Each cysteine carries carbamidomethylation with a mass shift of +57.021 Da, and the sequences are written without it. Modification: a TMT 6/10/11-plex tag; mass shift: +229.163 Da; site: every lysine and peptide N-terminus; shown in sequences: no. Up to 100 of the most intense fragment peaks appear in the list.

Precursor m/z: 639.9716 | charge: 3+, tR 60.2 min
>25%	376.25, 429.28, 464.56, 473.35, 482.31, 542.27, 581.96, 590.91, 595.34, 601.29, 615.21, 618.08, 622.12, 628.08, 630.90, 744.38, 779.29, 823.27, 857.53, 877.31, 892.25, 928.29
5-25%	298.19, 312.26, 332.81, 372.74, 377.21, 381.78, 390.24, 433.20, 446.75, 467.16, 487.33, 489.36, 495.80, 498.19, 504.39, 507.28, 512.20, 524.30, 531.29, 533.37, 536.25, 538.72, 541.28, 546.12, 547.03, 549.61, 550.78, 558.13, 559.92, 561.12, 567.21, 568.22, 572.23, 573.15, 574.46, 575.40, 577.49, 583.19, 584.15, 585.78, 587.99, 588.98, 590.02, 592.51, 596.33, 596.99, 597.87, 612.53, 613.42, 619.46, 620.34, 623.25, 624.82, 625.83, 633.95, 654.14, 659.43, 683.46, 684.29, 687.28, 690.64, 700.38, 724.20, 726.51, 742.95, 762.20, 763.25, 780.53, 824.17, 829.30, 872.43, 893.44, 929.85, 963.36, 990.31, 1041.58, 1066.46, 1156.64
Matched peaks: y(2) at 312.26; y(5)^2 at 381.78; b(7)^2 at 464.56; y(7)^2 at 495.80; y(3) at 498.19; y(8)^2 at 531.29; y(9)-H3PO4^2 at 538.72; b(3)-NH3 at 541.28; y(9)^2 at 587.99; y(4) at 595.34; y(4) isotope at 596.33; precursor-H2O^3 at 633.95; a(4) at 659.43; b(4) at 687.28; b(5) at 744.38; y(5) at 762.20; y(5) isotope at 763.25; y(6)-H3PO4 at 779.29; b(6) at 857.53; b(13)^2 at 872.43; y(6) at 877.31; b(8) at 1041.58; b(9) at 1156.64
Peptide candidates:
1. QEAEGLALDS[Phospho]PWHR - 99%
Modified residues: phosphorylation on S10; Mass error: -2.9 ppm; Cleavages seen: 10 of 13; Protein match: Zinc finger protein 444 (ZNF444, Q8N0Y2); Organism: Homo sapiens; Order not fixed by the main ion series: Q1-E4

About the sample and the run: Derived from Homo sapiens. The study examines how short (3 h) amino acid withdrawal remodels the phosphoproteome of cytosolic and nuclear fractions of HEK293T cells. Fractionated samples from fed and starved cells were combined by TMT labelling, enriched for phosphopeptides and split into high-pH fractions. Recorded for this sample: strain: HEK293T; material: cells; extract: phosphopeptide enrichment (Fe-NTA); fraction: 4. The proteins had been digested by trypsin. Tandem mass spectra were obtained on Orbitrap Fusion Lumos by means of CID fragmentation. MS2 resolution: low (0.5 m/z tolerance).